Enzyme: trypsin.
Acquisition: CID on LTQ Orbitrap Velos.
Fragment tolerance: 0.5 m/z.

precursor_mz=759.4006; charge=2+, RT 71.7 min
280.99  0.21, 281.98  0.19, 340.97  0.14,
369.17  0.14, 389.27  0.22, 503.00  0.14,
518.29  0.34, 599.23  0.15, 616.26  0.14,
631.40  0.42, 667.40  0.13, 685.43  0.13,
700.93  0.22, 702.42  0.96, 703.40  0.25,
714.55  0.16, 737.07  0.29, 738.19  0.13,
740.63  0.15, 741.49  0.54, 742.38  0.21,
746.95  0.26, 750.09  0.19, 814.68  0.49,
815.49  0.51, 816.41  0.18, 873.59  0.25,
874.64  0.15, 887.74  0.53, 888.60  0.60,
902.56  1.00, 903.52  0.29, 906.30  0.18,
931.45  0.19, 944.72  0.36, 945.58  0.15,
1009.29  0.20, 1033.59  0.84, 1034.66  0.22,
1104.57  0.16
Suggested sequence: IGENAMSIALETIR [very high, 99%]
Modifications: none
Calculated mass: 1516.7919 Da
Precursor mass error: -3.5 ppm
Residues the ladder does not order: I1-N4, T12-R14
Identified fragments: 389.27 [y3 +TIR]; 518.29 [y4 +E]; 631.40 [y5 +L]; 702.42 [y6 +A]; 815.49 [y7 +I]; 902.56 [y8 +S]; 1033.59 [y9 +M]; 1104.57 [y10 +A]; 616.26 [b6]; 816.41 [b8 +SI]; 685.43 [y6-17]; 599.23 [b6-17]; 903.52 [y8 isotope]; 1034.66 [y9 isotope]